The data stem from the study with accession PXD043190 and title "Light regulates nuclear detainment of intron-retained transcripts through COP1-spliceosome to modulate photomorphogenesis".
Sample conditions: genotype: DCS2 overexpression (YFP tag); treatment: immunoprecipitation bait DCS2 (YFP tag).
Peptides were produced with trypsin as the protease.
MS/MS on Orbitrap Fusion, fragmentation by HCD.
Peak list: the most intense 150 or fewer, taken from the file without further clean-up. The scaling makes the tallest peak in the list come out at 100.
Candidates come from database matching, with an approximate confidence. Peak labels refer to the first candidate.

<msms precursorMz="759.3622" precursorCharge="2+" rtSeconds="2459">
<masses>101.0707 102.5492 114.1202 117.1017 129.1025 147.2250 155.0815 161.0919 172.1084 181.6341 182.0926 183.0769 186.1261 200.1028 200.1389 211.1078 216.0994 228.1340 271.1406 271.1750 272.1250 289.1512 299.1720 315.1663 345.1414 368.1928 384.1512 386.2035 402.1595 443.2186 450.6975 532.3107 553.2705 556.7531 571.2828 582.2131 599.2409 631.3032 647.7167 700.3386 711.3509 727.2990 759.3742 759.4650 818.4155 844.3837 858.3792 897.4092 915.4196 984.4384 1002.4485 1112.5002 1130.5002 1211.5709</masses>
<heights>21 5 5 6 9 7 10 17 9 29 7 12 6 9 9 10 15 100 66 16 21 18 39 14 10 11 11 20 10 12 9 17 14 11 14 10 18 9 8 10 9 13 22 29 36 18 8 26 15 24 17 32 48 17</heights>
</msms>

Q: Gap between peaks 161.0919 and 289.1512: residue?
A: Measured gap 128.0593 versus residue mass 128.0586: a match to glutamine (Q).

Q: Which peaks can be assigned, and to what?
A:
m/z 161.09: y2
m/z 289.15: y3
m/z 228.13: b3
m/z 299.17: b4
m/z 386.20: b5
m/z 443.22: b6
m/z 571.28: b7
m/z 844.38: b10
m/z 915.42: b11
m/z 1002.45: b12
m/z 1130.50: b13
m/z 271.14: y3-H2O
m/z 272.13: y3-NH3
m/z 368.19: b5-H2O
m/z 553.27: b7-H2O
m/z 711.35: b9-H2O
m/z 897.41: b11-H2O
m/z 984.44: b12-H2O
m/z 1112.50: b13-H2O
m/z 1211.57: b14-H2O
m/z 200.14: a3
m/z 271.18: a4
m/z 172.11: internal QA-CO
m/z 200.10: internal QA
m/z 216.10: internal SQ
m/z 315.17: internal SQV
m/z 345.14: internal GTDA
m/z 402.16: internal QGTD
m/z 101.07: imm(Q)

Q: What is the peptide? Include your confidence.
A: GGLASGQGTDASQVQAA (99%)

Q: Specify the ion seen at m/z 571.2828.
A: The peak at m/z 571.2828 belongs to b7, i.e. the first 7 residues (GGLASGQ), charge 1+.